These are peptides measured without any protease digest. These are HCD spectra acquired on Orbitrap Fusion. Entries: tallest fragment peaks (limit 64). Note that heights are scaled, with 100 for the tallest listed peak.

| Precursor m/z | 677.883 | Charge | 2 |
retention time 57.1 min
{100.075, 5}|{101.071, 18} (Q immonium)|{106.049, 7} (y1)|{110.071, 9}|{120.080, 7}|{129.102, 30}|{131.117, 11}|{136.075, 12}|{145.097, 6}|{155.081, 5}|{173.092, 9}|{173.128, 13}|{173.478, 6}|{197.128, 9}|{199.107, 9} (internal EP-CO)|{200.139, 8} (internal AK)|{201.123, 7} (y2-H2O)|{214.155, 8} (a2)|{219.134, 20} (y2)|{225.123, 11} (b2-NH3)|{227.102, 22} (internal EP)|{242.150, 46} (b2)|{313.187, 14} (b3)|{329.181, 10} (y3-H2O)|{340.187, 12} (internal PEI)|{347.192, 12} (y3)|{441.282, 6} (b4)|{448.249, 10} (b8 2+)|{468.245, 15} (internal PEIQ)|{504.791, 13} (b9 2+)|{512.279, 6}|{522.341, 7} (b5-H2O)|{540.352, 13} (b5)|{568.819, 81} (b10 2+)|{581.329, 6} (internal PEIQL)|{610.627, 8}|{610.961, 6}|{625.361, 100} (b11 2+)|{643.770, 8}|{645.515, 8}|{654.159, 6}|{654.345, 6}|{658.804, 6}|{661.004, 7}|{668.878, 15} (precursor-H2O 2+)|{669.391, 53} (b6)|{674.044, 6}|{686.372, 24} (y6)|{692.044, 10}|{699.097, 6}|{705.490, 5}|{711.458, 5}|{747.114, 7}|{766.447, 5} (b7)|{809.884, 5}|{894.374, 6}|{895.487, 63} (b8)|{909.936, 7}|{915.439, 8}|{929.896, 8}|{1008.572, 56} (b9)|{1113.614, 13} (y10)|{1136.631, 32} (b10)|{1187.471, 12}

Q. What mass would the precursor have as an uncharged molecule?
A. It comes to 1353.751 Da, via (m/z − 1.00728) × 2.

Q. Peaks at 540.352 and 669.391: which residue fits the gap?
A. The observed gap, 129.039, agrees with the residue mass of glutamate (E), 129.043.

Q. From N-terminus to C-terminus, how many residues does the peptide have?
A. Peptide length = 12 residues.

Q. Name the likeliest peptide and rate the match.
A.
1. IQAKVEPEIQLS	99%

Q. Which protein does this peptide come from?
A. Dehydrogenase/reductase SDR family member 13 (DHRS13, Q6UX07), residues 366 to 377.

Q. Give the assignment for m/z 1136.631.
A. m/z 1136.631 is labelled b10, which refers to the first 10 residues (IQAKVEPEIQ), charge 1+.

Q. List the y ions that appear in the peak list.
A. y1, y2, y3, y6 and y10.

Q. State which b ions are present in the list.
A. b2, b3, b4, b5, b6, b7, b8, b9, b10 and b11.